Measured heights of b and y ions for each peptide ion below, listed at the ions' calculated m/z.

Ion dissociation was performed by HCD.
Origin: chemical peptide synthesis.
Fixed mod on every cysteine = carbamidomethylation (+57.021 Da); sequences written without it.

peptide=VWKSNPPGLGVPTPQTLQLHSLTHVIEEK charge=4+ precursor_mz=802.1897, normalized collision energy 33
147.113 21 y1
203.103 5 y3(2+)
276.155 13 y2
286.155 14 b2
405.198 16 y3
433.730 3 b8(2+)
490.272 4 b9(2+)
501.282 4 b4
518.282 27 y4
518.782 15 b10(2+)
568.317 14 b11(2+)
596.820 4 y10(2+)
615.325 17 b5
617.350 11 y5
625.011 45 y16(3+)
691.044 4 y18(3+)
712.378 6 b6
717.391 5 y12(2+)
754.409 9 y6
824.457 19 y14(2+)
855.457 12 y7
864.478 14 y24(3+)
866.452 10 b8
888.486 9 y15(2+)
937.013 86 y16(2+)
968.541 6 y8
987.536 12 y17(2+)
1020.549 9 b28(3+)
1036.063 72 y18(2+)
1036.557 100 b10
1055.573 17 y9
1135.626 20 b11
1192.632 20 y10
1305.716 7 y11
1433.775 8 y12

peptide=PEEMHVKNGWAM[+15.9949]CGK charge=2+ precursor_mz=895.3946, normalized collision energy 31
147.113 11 y1
204.134 15 y2
227.103 32 b2
356.145 74 b3
364.165 87 y3
487.186 36 b4
511.200 24 y4
582.237 22 y5
624.245 84 b5
652.305 29 y11(2+)
713.816 19 b12(2+)
723.313 100 b6
782.347 53 y13(2+)
825.338 20 y7
846.868 13 y14(2+)
851.408 33 b7
939.381 39 y8
1022.472 14 b9
1067.476 86 y9
1166.545 32 y10
1208.552 20 b10
1279.589 26 b11
1303.603 22 y11

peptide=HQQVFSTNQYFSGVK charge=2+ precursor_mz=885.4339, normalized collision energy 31
147.113 23 y1
246.181 9 y2
266.125 100 b2
303.203 19 y3
390.235 43 y4
394.183 29 b3
471.725 3 b8(2+)
493.252 36 b4
535.754 12 b9(2+)
537.303 30 y5
617.286 5 b10(2+)
640.320 23 b5
700.366 23 y6
727.352 6 b6
828.400 13 b7
828.425 13 y7
942.443 19 b8
942.468 19 y8
1043.516 15 y9
1070.501 17 b9
1130.548 31 y10
1233.565 10 b10
1277.616 40 y11
1376.684 22 y12
1380.633 4 b11
1504.743 23 y13
1524.687 3 b13
1632.802 6 y14

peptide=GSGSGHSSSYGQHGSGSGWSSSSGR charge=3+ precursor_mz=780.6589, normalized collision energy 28
136.073 6 immonium Y
202.082 18 b3
319.172 8 y3
406.204 14 y4
493.237 13 y5
556.242 8 y12(2+)
580.269 30 y6
615.250 77 b13(2+)
624.771 85 y13(2+)
643.761 52 b14(2+)
657.259 9 b8
687.277 34 b15(2+)
717.311 50 y15(2+)
744.291 12 b9
759.304 20 b17(2+)
766.348 17 y7
787.814 17 b18(2+)
798.843 21 y16(2+)
823.369 18 y8
842.359 18 y17(2+)
880.854 14 b19(2+)
910.401 20 y9
924.370 11 b20(2+)
929.391 9 y19(2+)
964.375 9 b11
967.423 34 y10
1026.431 10 y21(2+)
1054.455 30 y11
1092.434 72 b12
1111.476 100 y12
1248.535 26 y13

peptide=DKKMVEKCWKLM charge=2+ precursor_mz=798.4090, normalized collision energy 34
150.058 15 y1
244.129 78 b2
263.142 35 y2
372.224 43 b3
391.237 61 y3
430.239 3 b7(2+)
503.265 79 b4
510.254 8 b8(2+)
577.317 17 y4
602.333 87 b5
603.294 57 b9(2+)
667.341 100 b10(2+)
676.848 35 y10(2+)
723.883 94 b11(2+)
731.376 37 b6
737.347 26 y5
740.896 40 y11(2+)
859.471 18 b7
865.442 34 y6
994.485 31 y7
1019.501 16 b8
1093.553 40 y8
1205.581 28 b9
1224.594 47 y9
1333.676 9 b10
1352.689 15 y10

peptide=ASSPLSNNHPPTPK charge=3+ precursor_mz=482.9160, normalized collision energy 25
147.113 1 y1
159.076 10 b2
244.166 6 y2
246.108 1 b3
270.163 5 y5(2+)
442.266 1 y4
452.735 2 y8(2+)
496.251 23 y9(2+)
539.319 17 y5
552.793 26 y10(2+)
601.320 100 y11(2+)
644.836 58 y12(2+)
676.378 2 y6
688.352 19 y13(2+)
790.421 1 y7
904.464 1 y8
991.496 5 y9
1104.580 1 y10

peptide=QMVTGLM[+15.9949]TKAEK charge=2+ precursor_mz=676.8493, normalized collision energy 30
147.113 65 y1
260.106 21 b2
347.193 15 y3
359.175 19 b3
475.287 11 y4
497.766 15 y9(2+)
893.476 37 y8
994.524 100 y9
1093.592 39 y10

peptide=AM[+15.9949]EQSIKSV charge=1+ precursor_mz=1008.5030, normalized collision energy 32
219.080 67 b2
333.213 100 y3
348.122 64 b3
446.297 34 y4
476.181 64 b4
533.329 42 y5
563.213 73 b5
661.388 27 y6
676.297 31 b6
790.430 27 y7
804.392 9 b7
891.424 49 b8

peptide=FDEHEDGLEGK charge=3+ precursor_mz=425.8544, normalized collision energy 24
147.113 3 y1
204.134 19 y2
223.634 1 y4(2+)
263.103 4 b2
265.106 2 b4(2+)
329.627 2 b5(2+)
333.177 6 y3
374.180 1 y7(2+)
387.140 2 b6(2+)
415.651 1 b7(2+)
442.709 20 y8(2+)
446.261 1 y4
472.193 1 b8(2+)
503.282 6 y5
507.230 14 y9(2+)
529.204 2 b4
536.715 1 b9(2+)
564.744 100 y10(2+)
618.309 7 y6
658.247 1 b5
747.352 9 y7
773.274 1 b6
830.295 4 b7
884.411 2 y8
943.379 2 b8